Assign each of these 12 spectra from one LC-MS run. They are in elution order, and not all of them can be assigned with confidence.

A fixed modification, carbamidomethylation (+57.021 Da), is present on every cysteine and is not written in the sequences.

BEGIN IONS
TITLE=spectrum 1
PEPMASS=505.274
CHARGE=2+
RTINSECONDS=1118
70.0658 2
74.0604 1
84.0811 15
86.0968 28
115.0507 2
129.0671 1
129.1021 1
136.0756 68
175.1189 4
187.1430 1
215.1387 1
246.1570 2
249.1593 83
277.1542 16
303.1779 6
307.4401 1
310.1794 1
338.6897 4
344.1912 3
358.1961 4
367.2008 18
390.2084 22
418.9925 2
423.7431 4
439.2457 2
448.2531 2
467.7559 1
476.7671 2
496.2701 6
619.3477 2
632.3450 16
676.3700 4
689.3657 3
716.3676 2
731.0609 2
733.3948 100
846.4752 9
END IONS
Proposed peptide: YITK[GG]SGAR
ID confidence: confident, 99%
Molecular formula: C43H72N14O14; Organism: Mus musculus; Neutral mass: 1008.533 Da
Fragment annotation: y1 (175.12), y2 (246.16), y3 (303.18), y4 (390.21), y5 (632.35), y6 (733.39), y6²⁺ (367.20), y7 (846.48), y7²⁺ (423.74), b2 (277.15), y6-NH3 (716.37), y6-H2O²⁺ (358.20), b5-H2O (689.37), a2 (249.16), precursor-H2O²⁺ (496.27), internal GA (129.07), internal IT-CO (187.14), internal IT (215.14), internal TK[GG] (344.19), immonium T (74.06), immonium L/I (86.10), immonium Y (136.08)

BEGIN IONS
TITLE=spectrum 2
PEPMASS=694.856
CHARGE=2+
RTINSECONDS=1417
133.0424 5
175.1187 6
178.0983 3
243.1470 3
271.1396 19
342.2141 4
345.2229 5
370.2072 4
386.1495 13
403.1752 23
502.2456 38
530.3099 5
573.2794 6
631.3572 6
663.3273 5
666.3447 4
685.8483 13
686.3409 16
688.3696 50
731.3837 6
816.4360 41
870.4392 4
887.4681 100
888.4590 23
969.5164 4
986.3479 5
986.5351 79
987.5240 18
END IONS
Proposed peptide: CK[GG]VAQGTANGIR
ID confidence: confident, 99%
Molecular formula: C55H97N21O19S; Organism: Mus musculus; Neutral mass: 1387.697 Da
Fragment annotation: y1 (175.12), y3 (345.22), y5 (530.31), y6 (631.36), y7 (688.37), y8 (816.44), y9 (887.47), y10 (986.54), b2 (403.18), b3 (502.25), b4 (573.28), y9-NH3 (870.44), y10-NH3 (969.52), b2-NH3 (386.15), a1 (133.04), precursor-H2O²⁺ (685.85), precursor-NH3²⁺ (686.34), internal K[GG]V (342.21)

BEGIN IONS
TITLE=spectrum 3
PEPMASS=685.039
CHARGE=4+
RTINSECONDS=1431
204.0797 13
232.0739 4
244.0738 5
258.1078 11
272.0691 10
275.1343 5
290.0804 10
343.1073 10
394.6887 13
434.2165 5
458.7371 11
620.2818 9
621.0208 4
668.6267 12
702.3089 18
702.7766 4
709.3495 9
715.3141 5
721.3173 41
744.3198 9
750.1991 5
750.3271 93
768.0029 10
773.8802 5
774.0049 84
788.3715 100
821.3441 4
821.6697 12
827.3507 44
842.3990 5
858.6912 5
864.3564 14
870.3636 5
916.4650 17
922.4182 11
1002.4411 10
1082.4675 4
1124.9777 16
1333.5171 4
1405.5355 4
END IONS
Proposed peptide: GAECASGTCCHECK[GG]VKPAGEVCR
ID confidence: confident, 99%
Molecular formula: C105H173N37O39S5; Organism: Mus musculus; Neutral mass: 2736.127 Da
Fragment annotation: y3 (434.22), y5 (620.28), y7 (788.37), y7²⁺ (394.69), y8 (916.47), y8²⁺ (458.74), y11²⁺ (709.35), y12²⁺ (773.88), y13²⁺ (842.40), y14²⁺ (922.42), y15²⁺ (1002.44), y15³⁺ (668.63), y16³⁺ (702.31), y17³⁺ (721.32), y18²⁺ (1124.98), y18³⁺ (750.33), y19³⁺ (774.00), y20³⁺ (827.35), y21³⁺ (870.36), b3 (258.11), internal CA-CO (204.08), internal CA (232.07), internal EC-H2O (272.07), internal EC (290.08)

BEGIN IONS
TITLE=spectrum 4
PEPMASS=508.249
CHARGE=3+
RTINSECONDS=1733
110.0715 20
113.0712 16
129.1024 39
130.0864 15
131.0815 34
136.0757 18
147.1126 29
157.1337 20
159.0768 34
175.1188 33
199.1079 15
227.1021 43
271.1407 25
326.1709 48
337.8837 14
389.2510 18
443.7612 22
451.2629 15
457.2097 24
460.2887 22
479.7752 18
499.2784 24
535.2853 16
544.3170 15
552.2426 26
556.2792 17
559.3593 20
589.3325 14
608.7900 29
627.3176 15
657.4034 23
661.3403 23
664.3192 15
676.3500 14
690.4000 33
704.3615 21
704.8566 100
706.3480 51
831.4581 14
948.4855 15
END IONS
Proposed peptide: ASGDMLK[GG]GNSSVSR
ID confidence: fairly confident, 90%
Molecular formula: C59H103N21O24S; Organism: Mus musculus; Neutral mass: 1521.725 Da
Fragment annotation: y1 (175.12), y5 (535.29), y7 (706.35), y8 (948.49), b2 (159.08), a2 (131.08)

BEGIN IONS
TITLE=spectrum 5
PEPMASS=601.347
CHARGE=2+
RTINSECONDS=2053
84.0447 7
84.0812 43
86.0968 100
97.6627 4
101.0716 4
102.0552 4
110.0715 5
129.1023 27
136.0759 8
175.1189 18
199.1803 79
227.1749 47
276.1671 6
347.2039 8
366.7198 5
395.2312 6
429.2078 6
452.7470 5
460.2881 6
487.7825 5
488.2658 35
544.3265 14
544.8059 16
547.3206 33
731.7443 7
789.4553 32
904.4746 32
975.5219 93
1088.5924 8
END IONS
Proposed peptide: ILADK[GG]SLATR
ID confidence: confident, 99%
Molecular formula: C51H92N16O17; Organism: Mus musculus; Neutral mass: 1200.679 Da
Fragment annotation: y1 (175.12), y2 (276.17), y3 (347.20), y4 (460.29), y5 (547.32), y6 (789.46), y6²⁺ (395.23), y7 (904.47), y7²⁺ (452.75), y8 (975.52), y8²⁺ (488.27), y9 (1088.59), y9²⁺ (544.81), b2 (227.17), a2 (199.18), internal ADK[GG] (429.21), immonium L/I (86.10)

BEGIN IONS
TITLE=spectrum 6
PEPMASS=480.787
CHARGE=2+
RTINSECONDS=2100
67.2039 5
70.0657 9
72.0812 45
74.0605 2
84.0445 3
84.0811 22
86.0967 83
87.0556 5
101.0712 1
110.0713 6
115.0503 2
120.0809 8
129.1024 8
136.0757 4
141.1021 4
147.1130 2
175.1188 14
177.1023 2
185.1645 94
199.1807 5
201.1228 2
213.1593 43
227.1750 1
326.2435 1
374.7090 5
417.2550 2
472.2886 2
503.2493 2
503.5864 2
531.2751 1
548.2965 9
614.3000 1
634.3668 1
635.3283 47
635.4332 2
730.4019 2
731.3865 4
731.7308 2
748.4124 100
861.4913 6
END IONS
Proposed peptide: VILSMK[GG]R
ID confidence: confident, 99%
Molecular formula: C41H77N13O11S; Organism: Mus musculus; Neutral mass: 959.559 Da
Fragment annotation: y1 (175.12), y2 (417.26), y3 (548.30), y4 (635.33), y5 (748.41), y5²⁺ (374.71), y6 (861.49), b2 (213.16), b3 (326.24), y3-NH3 (531.28), y5-H2O (730.40), y5-NH3 (731.39), a2 (185.16), internal IL-CO (199.18), internal LS (201.12), internal IL (227.18), immonium V (72.08), immonium L/I (86.10)

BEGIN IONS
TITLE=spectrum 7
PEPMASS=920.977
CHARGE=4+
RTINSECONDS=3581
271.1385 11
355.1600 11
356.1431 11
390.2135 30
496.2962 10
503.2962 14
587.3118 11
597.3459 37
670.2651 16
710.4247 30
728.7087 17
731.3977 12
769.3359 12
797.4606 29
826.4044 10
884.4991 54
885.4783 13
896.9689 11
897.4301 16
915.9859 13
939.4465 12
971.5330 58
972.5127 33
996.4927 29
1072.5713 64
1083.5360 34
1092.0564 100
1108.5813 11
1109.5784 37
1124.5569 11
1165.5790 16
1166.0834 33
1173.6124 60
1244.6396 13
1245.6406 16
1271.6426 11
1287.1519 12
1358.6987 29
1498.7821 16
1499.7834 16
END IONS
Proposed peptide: VKPEEENAVLK[GG]FPEQAGTLQNATTSSSLTAHLR
ID confidence: confident, 99%
Molecular formula: C158H258N46O55; Organism: Mus musculus; Neutral mass: 3679.879 Da
Fragment annotation: y4 (496.30), y5 (597.35), y6 (710.42), y7 (797.46), y8 (884.50), y9 (971.53), y10 (1072.57), y11 (1173.61), y11²⁺ (587.31), y12 (1244.64), y13 (1358.70), y21²⁺ (1092.06), y22²⁺ (1165.58), b7 (826.40), b8 (897.43), b9 (996.49), b10 (1109.58), b12 (1498.78), y21-NH3²⁺ (1083.54), b22-H2O²⁺ (1245.64), internal PEQ (355.16), internal PEE (356.14), internal K[GG]F (390.21), internal LK[GG]F (503.30), internal PEEENA (670.27), y22²⁺ isotope (1166.08), b12 isotope (1499.78)

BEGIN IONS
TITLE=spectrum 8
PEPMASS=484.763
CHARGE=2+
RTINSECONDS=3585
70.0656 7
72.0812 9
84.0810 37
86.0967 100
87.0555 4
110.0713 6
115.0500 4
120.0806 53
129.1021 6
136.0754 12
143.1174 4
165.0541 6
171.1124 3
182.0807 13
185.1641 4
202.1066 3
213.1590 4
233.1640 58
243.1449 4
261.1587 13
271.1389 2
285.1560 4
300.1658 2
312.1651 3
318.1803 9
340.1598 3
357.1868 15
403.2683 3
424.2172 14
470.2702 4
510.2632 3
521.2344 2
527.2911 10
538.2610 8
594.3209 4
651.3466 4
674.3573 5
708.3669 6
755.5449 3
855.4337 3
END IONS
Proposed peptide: IFGINK[GG]Y
ID confidence: tentative, 50%
Alternatives: LFGINK[GG]Y, tentative, 50%
Neutral mass: 967.511 Da
Fragment annotation for the leading candidate: y1 (182.08), y2 (424.22), y3 (538.26), y4 (651.35), y5 (708.37), y6 (855.43), b2 (261.16), b3 (318.18), y3-NH3 (521.23), b5-H2O (527.29), a2 (233.16), internal GI-CO (143.12), internal GI (171.11), internal GIN (285.16), internal NK[GG] (357.19), internal INK[GG] (470.27), immonium L/I (86.10), immonium N (87.06), immonium F (120.08), immonium Y (136.08)

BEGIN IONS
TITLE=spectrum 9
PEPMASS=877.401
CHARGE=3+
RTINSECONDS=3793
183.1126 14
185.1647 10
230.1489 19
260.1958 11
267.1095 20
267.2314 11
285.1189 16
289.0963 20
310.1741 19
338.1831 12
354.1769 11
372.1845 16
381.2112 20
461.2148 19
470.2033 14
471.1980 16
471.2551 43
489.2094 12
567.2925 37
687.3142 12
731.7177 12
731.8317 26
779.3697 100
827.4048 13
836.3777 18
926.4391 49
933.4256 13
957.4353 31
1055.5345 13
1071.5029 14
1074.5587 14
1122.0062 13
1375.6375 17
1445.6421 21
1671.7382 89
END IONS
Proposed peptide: AGCSIVEK[GG]PEGGGGYQFPDWAYK
ID confidence: fairly confident, 90%
Molecular formula: C118H168N30O37S; Organism: Mus musculus; Neutral mass: 2629.181 Da
Fragment annotation: y2 (310.17), y3 (381.21), y4 (567.29), y6 (779.37), y7 (926.44), y13 (1445.64), y15 (1671.74), y15²⁺ (836.38), y16²⁺ (957.44), y18²⁺ (1071.50), b3 (289.10), b5 (489.21), b5-H2O (471.20), a5 (461.21), internal EK[GG]-H2O (354.18), internal EK[GG] (372.18), internal PDWA (470.20), internal VEK[GG] (471.26)

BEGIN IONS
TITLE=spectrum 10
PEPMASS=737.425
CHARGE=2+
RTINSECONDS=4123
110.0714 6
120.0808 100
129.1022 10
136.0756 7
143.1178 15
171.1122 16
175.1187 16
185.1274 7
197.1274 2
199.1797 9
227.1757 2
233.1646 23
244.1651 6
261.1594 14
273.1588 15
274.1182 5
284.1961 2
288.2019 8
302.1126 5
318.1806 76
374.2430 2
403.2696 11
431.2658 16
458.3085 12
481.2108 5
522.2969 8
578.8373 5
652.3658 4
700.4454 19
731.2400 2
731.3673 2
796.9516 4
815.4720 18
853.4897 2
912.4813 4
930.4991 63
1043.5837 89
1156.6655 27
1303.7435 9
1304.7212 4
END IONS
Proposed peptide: GLFIIDDK[GG]GILR
ID confidence: confident, 99%
Molecular formula: C67H112N18O19; Organism: Mus musculus; Neutral mass: 1472.835 Da
Fragment annotation: y1 (175.12), y2 (288.20), y4 (458.31), y5 (700.45), y6 (815.47), y7 (930.50), y8 (1043.58), y8²⁺ (522.30), y9 (1156.67), y9²⁺ (578.84), y10 (1303.74), y10²⁺ (652.37), b2 (171.11), b3 (318.18), b4 (431.27), y7-H2O (912.48), a2 (143.12), a4 (403.27), internal II-CO (199.18), internal II (227.18), internal LF-CO (233.16), internal LF (261.16), internal GIL (284.20), internal LFI (374.24), immonium F (120.08)

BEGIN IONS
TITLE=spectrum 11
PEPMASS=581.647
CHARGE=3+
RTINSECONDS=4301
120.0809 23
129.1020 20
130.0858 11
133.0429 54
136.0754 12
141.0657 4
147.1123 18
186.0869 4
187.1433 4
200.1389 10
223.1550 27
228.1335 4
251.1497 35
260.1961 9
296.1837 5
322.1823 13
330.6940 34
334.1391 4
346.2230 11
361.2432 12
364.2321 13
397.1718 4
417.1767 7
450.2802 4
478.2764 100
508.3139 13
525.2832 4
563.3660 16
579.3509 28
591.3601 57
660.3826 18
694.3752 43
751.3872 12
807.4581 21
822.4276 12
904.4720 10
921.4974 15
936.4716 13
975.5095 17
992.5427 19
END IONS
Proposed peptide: HILNICANLDAFTIK
ID confidence: confident, 99%
Molecular formula: C78H127N21O22S; Organism: Mus musculus; Neutral mass: 1741.919 Da
Fragment annotation: y1 (147.11), y2 (260.20), y3 (361.24), y4 (508.31), y5 (579.35), y6 (694.38), y7 (807.46), y8 (921.50), y9 (992.54), b2 (251.15), b3 (364.23), b4 (478.28), b5 (591.36), b5²⁺ (296.18), b6 (751.39), b7 (822.43), b8 (936.47), b9²⁺ (525.28), y1-H2O (129.10), y1-NH3 (130.09), y8-NH3 (904.47), y9-NH3 (975.51), b3-H2O (346.22), a2 (223.16), a4 (450.28), a5 (563.37), internal AN (186.09), internal LN-CO (200.14), internal LN (228.13), internal DAF (334.14), immonium F (120.08), immonium C(cam) (133.04)

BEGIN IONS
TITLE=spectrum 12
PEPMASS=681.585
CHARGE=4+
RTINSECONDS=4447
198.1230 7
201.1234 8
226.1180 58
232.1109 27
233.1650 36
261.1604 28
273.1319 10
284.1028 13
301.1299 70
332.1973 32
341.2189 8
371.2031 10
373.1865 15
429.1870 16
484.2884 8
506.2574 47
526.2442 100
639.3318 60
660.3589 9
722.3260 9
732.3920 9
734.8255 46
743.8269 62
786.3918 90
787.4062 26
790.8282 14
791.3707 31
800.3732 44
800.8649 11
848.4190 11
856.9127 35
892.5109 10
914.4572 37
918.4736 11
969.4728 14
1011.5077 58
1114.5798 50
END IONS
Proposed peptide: YHQFIVECHGNTLLPQFLGMYR
ID confidence: fairly confident, 90%
Molecular formula: C125H183N33O32S2; Organism: Mus musculus; Neutral mass: 2722.311 Da
Fragment annotation: y4 (526.24), y5 (639.33), y6 (786.39), y7 (914.46), y8 (1011.51), y8²⁺ (506.26), b2 (301.13), b3 (429.19), b12²⁺ (743.83), b13²⁺ (800.37), b14²⁺ (856.91), b16²⁺ (969.47), b12-H2O²⁺ (734.83), b13-H2O²⁺ (791.37), a2 (273.13), internal PQ-CO (198.12), internal PQ (226.12), internal FI-CO (233.17), internal FI (261.16), internal PQF (373.19)

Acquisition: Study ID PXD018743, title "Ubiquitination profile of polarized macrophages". Sample origin: Mus musculus. Experimental condition: material: macrophages; treatment: lipopolysaccharide; extract: K-ε-GG ubiquitin remnant peptide enrichment. Digestion of the proteins employed trypsin. Recorded with HCD fragmentation (instrument: Q Exactive).